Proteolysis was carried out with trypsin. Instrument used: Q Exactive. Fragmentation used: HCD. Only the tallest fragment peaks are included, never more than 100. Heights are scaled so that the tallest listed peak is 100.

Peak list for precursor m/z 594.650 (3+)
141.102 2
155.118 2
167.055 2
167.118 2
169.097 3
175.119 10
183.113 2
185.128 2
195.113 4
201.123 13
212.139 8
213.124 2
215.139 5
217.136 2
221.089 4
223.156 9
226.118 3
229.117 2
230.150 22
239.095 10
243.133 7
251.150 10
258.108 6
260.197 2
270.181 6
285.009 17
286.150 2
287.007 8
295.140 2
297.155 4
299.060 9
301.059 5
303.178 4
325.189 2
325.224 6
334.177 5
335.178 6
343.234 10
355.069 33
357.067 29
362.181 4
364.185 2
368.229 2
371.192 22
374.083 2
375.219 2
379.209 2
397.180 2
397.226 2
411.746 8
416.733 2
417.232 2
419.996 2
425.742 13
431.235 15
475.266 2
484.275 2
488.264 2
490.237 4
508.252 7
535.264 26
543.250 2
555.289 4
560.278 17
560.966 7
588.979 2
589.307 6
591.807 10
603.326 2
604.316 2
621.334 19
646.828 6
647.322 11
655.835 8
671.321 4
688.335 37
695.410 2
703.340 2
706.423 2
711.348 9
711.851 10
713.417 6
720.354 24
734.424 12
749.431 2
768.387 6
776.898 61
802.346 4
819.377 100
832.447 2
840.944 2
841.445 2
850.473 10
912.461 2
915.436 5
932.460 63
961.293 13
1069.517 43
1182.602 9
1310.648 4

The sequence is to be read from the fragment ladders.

A precursor at m/z 594.650 with charge 3+ means a neutral mass of 1780.928 Da.

y series | from C-terminus | start H2O + H+ (19.018):
y1 175.119: +156.101 = R
y2 303.178: +128.059 = Q
y3 431.235: +128.057 = Q
y4 560.278: +129.043 = E
y5 688.335: +128.057 = Q
y6 819.377: +131.042 = M
y7 932.460: +113.083 = L/I
y8 1069.517: +137.057 = H
y9 1182.602: +113.085 = L/I
From the final y ion to the whole peptide (MH+): 599.33 = a stretch that the mass alone does not identify

From a start of one proton (1.007), the b ions read from the N-terminal end:
b2 230.150: +229.143 = a gap that may be K + T (this step gives no order)
b3 343.234: +113.084 = L/I
b(n) 713.417: +370.183 = a stretch that the mass alone does not identify
b(n) 850.473: +137.056 = H

Given the precursor mass, the b ion at 343.234 and the y ion at 1182.602 break bonds that are 257.11 apart: a gap that may be A + W, or E + Q (this step gives no order)

Sequence with mass gaps: [229.143 Da]L[257.11 Da]LHLMQEQQR. I and L are not distinguished.

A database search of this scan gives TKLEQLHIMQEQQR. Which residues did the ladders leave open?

229.143 Da is TK, whose residues add up to 229.143.
257.11 Da is EQ, whose residues add up to 257.101.
Its calculated mass is 1780.925 Da, and the precursor gives 1780.928.

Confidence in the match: almost certain
Ions assigned: 175.119 -> y1 | 212.139 -> b2-H2O | 213.124 -> b2-NH3 | 215.139 -> int. LE-CO | 223.156 -> int. LH-CO | 230.150 -> b2 | 243.133 -> int. LE | 251.150 -> int. LH | 258.108 -> int. EQ | 286.150 -> y2-NH3 | 303.178 -> y2 | 325.224 -> b3-H2O | 343.234 -> b3 | 371.192 -> int. LEQ | 379.209 -> int. QLH | 416.733 -> b7-H2O++ | 417.232 -> b7-NH3++ | 425.742 -> b7++ | 431.235 -> y3 | 484.275 -> int. LEQL | 508.252 -> int. EQLH | 535.264 -> y8++ | 543.250 -> y4-NH3 | 560.278 -> y4 | 560.966 -> y13+++ | 591.807 -> y9++ | 646.828 -> y10-H2O++ | 647.322 -> y10-NH3++ | 655.835 -> y10++ | 688.335 -> y5 | 695.410 -> b6-H2O | 711.348 -> y11-H2O++ | 711.851 -> y11-H2O++ iso1 | 713.417 -> b6 | 720.354 -> y11++ | 768.387 -> y12-NH3++ | 776.898 -> y12++ | 802.346 -> y6-NH3 | 819.377 -> y6 | 840.944 -> y13++ | 841.445 -> y13++ iso1 | 850.473 -> b7 | 915.436 -> y7-NH3 | 932.460 -> y7 | 1069.517 -> y8 | 1182.602 -> y9